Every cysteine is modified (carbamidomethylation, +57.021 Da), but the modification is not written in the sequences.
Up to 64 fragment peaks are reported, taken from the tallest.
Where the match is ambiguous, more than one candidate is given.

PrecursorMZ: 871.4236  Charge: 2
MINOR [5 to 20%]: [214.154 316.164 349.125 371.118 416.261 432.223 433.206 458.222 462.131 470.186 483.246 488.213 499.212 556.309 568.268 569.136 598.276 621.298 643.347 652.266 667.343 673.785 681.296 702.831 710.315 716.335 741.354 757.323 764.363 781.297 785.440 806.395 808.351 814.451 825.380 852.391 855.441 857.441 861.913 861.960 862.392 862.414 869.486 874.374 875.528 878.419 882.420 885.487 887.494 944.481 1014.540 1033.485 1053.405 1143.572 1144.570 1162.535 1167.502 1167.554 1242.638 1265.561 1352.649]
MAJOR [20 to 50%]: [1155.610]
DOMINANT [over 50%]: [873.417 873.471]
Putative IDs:
1. NQQEVEEAANAAAVAAR [90%]
Calculated mass: 1740.8391 Da
Error: -3.7 ppm
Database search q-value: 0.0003
Measured neutral mass: 1740.833 Da
Peaks accounted for:
y4: 416.261
y9: 814.451
y10: 885.487
y12: 1143.572
y13: 1242.638
b6-H2O: 710.315
precursor-H2O²⁺: 862.414
y12 M+1: 1144.570

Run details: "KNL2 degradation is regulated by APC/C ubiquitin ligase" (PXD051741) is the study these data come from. Organism: Arabidopsis thaliana. Experimental condition: extract: IgG bead affinity purification, in-gel tryptic digest. Protein digestion was performed with trypsin. Data were collected on maXis.